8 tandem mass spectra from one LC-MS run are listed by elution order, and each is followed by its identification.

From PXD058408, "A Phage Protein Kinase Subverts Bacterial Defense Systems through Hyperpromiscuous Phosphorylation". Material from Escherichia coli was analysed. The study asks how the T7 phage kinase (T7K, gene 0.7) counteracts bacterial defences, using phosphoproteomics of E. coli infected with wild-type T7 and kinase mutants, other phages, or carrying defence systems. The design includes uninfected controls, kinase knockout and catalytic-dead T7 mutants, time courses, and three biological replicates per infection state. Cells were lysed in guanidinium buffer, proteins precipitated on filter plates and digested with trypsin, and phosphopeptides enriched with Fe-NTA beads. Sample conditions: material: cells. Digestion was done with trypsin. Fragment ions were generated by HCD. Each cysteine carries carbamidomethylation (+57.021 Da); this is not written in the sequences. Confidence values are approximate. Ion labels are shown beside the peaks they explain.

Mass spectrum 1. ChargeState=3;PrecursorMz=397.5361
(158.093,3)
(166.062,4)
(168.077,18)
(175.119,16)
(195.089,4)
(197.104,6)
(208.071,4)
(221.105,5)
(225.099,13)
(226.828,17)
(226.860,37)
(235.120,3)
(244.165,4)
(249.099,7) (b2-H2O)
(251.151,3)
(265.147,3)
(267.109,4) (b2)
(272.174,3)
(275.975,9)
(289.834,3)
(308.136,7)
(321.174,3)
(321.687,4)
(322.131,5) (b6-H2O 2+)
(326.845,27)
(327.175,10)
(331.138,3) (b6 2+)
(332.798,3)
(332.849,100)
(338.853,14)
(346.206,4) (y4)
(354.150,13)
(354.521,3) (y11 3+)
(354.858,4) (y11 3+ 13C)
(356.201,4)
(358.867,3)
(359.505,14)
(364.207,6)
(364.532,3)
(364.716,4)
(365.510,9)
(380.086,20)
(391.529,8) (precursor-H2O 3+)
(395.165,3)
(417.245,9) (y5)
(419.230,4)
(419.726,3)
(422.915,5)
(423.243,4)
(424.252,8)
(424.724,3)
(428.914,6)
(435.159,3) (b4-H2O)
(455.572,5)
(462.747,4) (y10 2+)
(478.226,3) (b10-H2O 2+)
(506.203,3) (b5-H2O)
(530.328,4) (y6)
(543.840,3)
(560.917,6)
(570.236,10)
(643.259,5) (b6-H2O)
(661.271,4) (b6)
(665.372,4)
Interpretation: EHGEAHIAAGAK, probability 90%
Measured neutral mass: 1189.586 Da

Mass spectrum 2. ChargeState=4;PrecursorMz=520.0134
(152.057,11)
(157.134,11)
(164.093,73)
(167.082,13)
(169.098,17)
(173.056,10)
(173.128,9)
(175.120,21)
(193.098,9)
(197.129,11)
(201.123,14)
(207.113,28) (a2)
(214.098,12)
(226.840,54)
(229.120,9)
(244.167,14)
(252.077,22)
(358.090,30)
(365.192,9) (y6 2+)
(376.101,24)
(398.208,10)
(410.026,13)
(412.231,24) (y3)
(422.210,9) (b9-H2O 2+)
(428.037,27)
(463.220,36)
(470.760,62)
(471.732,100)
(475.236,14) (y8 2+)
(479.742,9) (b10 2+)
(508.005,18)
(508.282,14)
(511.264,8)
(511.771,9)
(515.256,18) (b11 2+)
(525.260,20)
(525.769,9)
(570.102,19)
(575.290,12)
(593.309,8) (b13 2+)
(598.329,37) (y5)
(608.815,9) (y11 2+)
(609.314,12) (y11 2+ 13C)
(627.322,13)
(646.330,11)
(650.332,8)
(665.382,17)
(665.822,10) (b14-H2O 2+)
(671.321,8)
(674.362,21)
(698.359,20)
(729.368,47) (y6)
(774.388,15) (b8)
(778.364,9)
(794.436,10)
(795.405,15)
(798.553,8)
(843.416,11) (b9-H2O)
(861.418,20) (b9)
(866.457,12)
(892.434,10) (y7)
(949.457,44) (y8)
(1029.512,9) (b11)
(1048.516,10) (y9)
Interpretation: YAGRPASASPAVGYMSVHQK, probability 90%
Measured neutral mass: 2076.024 Da

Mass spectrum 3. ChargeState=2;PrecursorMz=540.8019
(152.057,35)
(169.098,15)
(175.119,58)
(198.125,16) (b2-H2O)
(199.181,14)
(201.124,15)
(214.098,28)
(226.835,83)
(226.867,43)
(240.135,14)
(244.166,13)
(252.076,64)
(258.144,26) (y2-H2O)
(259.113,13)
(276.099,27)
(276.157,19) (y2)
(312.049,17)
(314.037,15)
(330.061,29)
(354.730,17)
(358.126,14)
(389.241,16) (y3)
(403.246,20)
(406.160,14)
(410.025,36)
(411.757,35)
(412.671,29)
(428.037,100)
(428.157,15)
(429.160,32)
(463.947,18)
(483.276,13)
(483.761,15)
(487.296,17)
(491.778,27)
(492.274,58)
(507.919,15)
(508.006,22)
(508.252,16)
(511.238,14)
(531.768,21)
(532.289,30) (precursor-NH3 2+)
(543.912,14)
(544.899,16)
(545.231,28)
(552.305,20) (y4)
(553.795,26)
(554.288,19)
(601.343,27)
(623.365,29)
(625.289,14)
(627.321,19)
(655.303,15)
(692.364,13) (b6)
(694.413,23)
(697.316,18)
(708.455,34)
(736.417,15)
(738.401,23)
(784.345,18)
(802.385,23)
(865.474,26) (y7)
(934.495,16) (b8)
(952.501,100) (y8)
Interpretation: KSELAYLEK, probability 99%
Measured neutral mass: 1079.589 Da

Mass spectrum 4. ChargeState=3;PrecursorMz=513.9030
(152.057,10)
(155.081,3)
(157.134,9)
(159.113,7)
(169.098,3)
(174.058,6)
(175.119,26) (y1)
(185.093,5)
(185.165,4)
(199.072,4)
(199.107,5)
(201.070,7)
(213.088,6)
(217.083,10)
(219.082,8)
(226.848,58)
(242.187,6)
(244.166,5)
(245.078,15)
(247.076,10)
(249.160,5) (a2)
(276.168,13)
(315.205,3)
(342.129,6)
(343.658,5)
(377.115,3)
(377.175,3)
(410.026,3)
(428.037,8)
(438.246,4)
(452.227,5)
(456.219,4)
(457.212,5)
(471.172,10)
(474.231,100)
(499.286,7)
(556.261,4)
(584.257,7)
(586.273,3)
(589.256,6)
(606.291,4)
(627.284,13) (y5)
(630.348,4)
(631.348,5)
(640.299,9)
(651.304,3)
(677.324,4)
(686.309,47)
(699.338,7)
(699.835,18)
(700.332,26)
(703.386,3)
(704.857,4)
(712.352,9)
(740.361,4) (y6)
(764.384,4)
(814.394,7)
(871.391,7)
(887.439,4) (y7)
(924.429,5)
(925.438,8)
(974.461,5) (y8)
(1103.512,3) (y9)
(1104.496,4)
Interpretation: IYCESFLGEEHR, probability 90%
Measured neutral mass: 1538.687 Da
Probable co-eluting peptide: MDEFKPEDELKPDPSDR (4+, m/z 512.74): b2 247.076, y3 377.175, y4 474.231, y5 589.256, y6 686.309

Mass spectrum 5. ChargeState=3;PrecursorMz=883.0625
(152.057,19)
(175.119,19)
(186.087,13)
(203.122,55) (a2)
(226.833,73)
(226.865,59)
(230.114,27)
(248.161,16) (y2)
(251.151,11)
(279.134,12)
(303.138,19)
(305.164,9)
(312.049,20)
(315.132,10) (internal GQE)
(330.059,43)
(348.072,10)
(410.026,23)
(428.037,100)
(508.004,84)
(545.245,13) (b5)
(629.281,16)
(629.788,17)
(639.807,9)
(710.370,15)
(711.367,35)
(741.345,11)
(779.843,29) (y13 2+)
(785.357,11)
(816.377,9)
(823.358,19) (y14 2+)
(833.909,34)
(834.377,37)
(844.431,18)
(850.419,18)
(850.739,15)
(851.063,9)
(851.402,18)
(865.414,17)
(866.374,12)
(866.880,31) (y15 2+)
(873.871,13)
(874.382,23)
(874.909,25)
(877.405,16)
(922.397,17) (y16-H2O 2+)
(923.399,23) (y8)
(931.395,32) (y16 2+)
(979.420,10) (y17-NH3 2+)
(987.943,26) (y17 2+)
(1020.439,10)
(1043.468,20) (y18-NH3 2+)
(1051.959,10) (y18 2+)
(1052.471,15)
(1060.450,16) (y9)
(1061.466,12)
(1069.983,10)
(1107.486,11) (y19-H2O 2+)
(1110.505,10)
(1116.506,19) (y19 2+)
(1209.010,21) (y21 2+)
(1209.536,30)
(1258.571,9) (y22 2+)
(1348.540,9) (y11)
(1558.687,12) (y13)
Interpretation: MVGQEQLESSPLCQHSDNETETK, probability 99%
Measured neutral mass: 2646.166 Da

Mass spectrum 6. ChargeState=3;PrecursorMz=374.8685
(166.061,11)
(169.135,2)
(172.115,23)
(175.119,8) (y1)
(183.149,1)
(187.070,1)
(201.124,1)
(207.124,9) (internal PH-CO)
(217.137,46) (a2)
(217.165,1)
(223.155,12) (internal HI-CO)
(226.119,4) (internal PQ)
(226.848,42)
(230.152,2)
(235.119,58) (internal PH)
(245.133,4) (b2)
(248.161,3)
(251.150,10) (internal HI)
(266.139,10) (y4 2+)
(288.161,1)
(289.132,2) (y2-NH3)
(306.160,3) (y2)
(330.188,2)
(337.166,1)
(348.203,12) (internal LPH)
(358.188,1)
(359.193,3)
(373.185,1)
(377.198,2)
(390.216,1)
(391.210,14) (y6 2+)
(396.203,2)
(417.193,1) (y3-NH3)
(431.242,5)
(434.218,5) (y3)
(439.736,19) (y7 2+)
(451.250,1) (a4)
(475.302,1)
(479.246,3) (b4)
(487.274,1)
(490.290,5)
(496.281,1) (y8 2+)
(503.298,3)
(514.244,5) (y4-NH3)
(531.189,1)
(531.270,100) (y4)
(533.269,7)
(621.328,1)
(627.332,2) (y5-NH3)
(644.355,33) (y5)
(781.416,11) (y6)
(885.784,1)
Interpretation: MLPHIPQMR, probability 99%
Measured neutral mass: 1121.584 Da

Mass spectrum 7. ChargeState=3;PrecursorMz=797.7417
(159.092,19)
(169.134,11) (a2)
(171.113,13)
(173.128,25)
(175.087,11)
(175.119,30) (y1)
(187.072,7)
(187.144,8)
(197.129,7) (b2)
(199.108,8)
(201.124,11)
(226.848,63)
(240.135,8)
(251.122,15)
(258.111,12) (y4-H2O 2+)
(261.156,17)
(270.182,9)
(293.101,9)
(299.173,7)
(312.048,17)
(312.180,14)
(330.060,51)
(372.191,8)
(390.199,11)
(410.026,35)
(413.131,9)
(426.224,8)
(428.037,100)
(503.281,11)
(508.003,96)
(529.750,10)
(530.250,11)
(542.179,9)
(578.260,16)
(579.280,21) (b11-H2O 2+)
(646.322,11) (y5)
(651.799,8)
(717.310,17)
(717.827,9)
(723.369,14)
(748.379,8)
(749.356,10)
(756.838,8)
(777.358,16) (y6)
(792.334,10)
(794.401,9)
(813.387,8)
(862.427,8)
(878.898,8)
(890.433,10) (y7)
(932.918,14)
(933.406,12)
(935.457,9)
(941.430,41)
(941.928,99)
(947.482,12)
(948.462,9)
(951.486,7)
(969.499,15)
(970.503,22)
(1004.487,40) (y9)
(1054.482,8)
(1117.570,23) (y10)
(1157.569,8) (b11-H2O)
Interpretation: VPPHSIEAEQSVLGGLMLDNER, probability 90%
Measured neutral mass: 2390.203 Da

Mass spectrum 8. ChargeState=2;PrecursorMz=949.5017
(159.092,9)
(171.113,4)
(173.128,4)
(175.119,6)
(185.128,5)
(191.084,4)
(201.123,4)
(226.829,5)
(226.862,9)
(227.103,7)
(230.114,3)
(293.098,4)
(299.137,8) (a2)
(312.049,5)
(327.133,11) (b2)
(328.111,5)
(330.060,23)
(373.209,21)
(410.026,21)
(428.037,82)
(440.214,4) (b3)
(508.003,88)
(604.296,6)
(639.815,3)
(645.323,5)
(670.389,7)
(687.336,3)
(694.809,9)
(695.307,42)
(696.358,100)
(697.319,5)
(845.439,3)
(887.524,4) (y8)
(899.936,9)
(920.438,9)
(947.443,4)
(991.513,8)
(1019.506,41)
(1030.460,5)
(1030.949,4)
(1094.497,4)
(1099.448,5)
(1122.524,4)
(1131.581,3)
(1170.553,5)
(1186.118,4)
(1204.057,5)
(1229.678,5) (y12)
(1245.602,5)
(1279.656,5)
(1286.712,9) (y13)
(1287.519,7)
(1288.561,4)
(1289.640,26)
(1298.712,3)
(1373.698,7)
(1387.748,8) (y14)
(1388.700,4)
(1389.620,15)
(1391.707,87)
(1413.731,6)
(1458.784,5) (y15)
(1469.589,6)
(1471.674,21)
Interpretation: YYLATGGGDISQAEVLLK, probability 90%
Measured neutral mass: 1896.989 Da